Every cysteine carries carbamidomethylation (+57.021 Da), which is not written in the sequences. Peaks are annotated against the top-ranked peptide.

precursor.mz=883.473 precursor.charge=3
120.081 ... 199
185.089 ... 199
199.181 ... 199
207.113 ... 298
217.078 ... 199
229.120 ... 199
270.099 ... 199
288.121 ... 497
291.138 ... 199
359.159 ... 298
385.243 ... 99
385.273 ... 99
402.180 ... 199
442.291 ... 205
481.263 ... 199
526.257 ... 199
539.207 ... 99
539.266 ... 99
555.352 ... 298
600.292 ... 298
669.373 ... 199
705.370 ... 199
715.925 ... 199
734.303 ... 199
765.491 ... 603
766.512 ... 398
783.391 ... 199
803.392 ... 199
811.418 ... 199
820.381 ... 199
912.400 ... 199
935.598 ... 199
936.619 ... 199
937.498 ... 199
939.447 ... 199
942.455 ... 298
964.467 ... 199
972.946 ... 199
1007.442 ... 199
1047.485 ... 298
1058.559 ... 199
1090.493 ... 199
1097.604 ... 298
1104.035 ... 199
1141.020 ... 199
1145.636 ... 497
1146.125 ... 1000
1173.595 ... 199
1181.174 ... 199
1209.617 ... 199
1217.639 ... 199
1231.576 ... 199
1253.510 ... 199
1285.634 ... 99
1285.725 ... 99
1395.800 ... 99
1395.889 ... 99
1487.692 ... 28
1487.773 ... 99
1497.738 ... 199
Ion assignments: 555.352 [y(5)], 765.491 [y(7) +PI], 935.598 [y(9) +GL], 1145.636 [y(23)++], 288.121 [b(3) +ASE], 359.159 [b(4) +A], 942.455 [b(20)++]
What it could be:
* ASEAPSGGLVYHESTVGAGLPIIGPLR (tentative)

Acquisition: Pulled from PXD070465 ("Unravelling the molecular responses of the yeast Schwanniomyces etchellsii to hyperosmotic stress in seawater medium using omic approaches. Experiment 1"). Sample details: organism: Schwanniomyces etchellsii; strain: CECT 11406; material: yeast cells. Peptides were generated by digestion with trypsin. What were the spectra measured on? TripleTOF 6600+.